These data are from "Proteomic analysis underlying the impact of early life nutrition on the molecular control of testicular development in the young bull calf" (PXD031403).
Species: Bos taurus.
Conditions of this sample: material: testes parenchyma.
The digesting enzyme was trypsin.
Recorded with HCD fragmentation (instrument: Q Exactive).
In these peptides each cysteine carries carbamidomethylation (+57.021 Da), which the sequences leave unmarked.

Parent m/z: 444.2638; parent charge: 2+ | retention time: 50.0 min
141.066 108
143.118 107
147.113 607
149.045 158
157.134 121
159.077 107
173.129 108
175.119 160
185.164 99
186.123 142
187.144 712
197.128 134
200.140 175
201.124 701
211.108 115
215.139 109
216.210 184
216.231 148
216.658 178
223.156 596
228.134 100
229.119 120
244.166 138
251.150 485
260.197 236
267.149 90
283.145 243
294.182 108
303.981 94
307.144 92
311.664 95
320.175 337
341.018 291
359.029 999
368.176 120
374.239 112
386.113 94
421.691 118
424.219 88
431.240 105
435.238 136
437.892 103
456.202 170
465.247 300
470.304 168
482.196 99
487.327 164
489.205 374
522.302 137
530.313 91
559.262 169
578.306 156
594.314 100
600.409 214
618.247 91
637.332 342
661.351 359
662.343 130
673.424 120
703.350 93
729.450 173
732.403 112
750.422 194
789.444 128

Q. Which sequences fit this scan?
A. ASEILNLK
Confidence: strong, 90%
Alternatives: GTEIGVLAK (very weak, 5%)

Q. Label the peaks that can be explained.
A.
  141.07 b(2)-H2O+
  147.11 y(1)+
  159.08 b(2)+
  244.17 y(4)++
  260.20 y(2)+
  374.24 y(3)+
  487.33 y(4)+
  600.41 y(5)+
  729.45 y(6)+

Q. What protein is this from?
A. Leucine zipper tumor suppressor 1 (LZTS1, E1BHA0), residues 404 to 411.

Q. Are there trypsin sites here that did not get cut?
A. Zero missed sites.

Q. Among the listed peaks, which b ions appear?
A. b2.